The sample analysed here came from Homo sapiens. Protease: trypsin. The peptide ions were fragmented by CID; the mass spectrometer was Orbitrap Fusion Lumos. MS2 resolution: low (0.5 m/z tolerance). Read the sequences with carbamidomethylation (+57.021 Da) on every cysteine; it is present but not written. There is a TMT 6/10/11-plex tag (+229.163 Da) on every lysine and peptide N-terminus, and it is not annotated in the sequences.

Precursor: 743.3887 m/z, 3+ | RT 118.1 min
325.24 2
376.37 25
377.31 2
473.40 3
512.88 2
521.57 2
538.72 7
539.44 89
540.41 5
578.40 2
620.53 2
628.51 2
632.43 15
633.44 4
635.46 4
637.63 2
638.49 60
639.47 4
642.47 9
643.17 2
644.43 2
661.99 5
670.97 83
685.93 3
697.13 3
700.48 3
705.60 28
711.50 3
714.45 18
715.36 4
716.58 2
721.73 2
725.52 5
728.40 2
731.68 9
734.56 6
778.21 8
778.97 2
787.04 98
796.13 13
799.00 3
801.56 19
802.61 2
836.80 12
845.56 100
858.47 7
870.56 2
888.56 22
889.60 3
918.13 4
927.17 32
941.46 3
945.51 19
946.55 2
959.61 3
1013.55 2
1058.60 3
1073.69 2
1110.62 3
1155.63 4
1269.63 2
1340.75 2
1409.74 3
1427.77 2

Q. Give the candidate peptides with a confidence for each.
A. ADSEPESPLNASYVYK
Match probability: 0.99

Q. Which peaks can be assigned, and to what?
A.
b14²⁺	845.56
b13-H2O²⁺	787.04
y2	539.44
b11²⁺	670.97
y3	638.49
b15²⁺	927.17
b12-H2O²⁺	705.60
y1	376.37
y5	888.56
y4	801.56
b7	945.51
b12²⁺	714.45
b4	632.43
b13²⁺	796.13
b14-H2O²⁺	836.80
y9²⁺	642.47
b6	858.47
b11-H2O²⁺	661.99
y2 isotope	540.41
y3 isotope	639.47
b9	1155.63
b15-H2O²⁺	918.13
b10²⁺	635.46
y6	959.61
y10²⁺	685.93
b12-H2O	1409.74
y12²⁺	799.00
b5-H2O	711.50
y5 isotope	889.60
b11	1340.75
y3-H2O	620.53
y4 isotope	802.61
b10	1269.63
b12	1427.77
b7 isotope	946.55
y1 isotope	377.31
y7	1073.69

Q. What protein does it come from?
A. Probable ATP-dependent RNA helicase DDX59 (DDX59, Q5T1V6), residues 154 to 169.

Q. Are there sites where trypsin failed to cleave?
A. No missed cleavages.

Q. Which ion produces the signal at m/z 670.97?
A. Ion b11²⁺ is the peak at m/z 670.97: the first 11 residues (ADSEPESPLNA), charge 2+.

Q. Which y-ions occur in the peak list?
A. y1, y2, y3, y4, y5, y6, y7, y9, y10 and y12.